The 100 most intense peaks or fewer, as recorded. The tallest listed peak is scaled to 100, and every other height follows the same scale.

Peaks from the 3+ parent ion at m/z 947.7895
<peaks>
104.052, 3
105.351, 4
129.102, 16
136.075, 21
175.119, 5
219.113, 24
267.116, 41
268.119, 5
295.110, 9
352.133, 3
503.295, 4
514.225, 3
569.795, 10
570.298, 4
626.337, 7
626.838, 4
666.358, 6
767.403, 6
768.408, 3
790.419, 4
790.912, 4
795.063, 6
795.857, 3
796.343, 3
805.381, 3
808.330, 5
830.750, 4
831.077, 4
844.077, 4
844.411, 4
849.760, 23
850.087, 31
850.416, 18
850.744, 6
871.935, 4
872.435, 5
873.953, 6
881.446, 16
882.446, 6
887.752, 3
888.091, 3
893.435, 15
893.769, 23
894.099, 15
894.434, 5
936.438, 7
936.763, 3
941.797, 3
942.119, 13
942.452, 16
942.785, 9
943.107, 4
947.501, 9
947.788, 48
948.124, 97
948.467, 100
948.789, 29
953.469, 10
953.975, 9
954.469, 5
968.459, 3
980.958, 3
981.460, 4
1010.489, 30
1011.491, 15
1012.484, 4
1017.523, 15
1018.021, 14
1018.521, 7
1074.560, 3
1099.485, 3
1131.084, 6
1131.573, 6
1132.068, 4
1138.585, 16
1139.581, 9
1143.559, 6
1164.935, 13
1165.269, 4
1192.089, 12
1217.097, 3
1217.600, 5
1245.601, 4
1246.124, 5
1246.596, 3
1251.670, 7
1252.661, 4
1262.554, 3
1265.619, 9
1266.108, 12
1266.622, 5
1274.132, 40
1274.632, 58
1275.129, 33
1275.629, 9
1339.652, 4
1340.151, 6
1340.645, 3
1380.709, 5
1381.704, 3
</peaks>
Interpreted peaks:
- y1 +R, 175.119
- y4 +NLT, 503.295
- y5 +Y, 666.358
- y6 +T, 767.403
- y7 +N, 881.446
- y8 +E, 1010.489
- y9 +K, 1138.585
- y9++, 569.795
- y10 +L, 1251.670
- y10++, 626.337
- y11 +E, 1380.709
- y13++ +AQ, 790.419
- y14++ +Y, 871.935
- y15++ +Y, 953.469
- y16++ +K, 1017.523
- y18++ +NI, 1131.084
- y20++ +GD, 1217.097
- y21++ +G, 1245.601
- y21+++, 830.750
- y22++ +G, 1274.132
- y22+++, 849.760
- y23++ +M, 1339.652
- y23+++, 893.435
- b2 +YM, 295.110
- b3 +G, 352.133
- b8, 808.330
- b9 +K, 936.438
- b10 +Y, 1099.485
- b11 +Y, 1262.554
- b14++ +AQE, 795.857
- b17++ +LKE, 980.958
- y22-NH3++, 1265.619
- a2, 267.116
- parent-H2O+++, 941.797
- parent-NH3+++, 942.119
- parent+++, 947.788
- immonium M, 104.052
- immonium Y, 136.075
- a2 isotope, 268.119
- y9++ isotope, 570.298
- y10++ isotope, 626.838
- y6 isotope, 768.408
- y22+++ isotope, 850.087
- y22+++ 2nd isotope, 850.416
- y22+++ 3rd isotope, 850.744
- y14++ isotope, 872.435
- y7 isotope, 882.446
- y23+++ isotope, 893.769
- y23+++ 2nd isotope, 894.099
- y23+++ 3rd isotope, 894.434
- parent-NH3+++ isotope, 942.452
- parent-NH3+++ 2nd isotope, 942.785
- parent+++ isotope, 948.124
- y15++ isotope, 953.975
- y15++ 2nd isotope, 954.469
- b17++ isotope, 981.460
- y8 isotope, 1011.491
- y16++ isotope, 1018.021
- y16++ 2nd isotope, 1018.521
- y9 isotope, 1139.581
- y20++ isotope, 1217.600
- y22++ isotope, 1274.632
- y22++ 2nd isotope, 1275.129
- y22++ 3rd isotope, 1275.629
- y23++ isotope, 1340.151
- y23++ 2nd isotope, 1340.645
- y11 isotope, 1381.704
Proposed sequence: YMGGGDNIKYYAQELKENTYNLTR
Confidence: firm
Also possible: none
Molecular formula: C125H189N33O41S
Calculated monoisotopic mass: 2840.3439 Da
Precursor mass error: +1.0 ppm
Cleavages seen: 18 of 23
Species: Akkermansia muciniphila
Stretches of unproven order: G5-D6, N7-I8, A12-Q13, N21-T23

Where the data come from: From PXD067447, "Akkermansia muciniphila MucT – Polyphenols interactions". The material is from Akkermansia muciniphila ATCC BAA-835. The sample: strain: MucT (ATCC BAA-835); material: cells; medium: basal medium; treatment: vehicle control; time: 12 h. Proteins were digested with trypsin. Instrument: Orbitrap Exploris 480; fragmentation: HCD.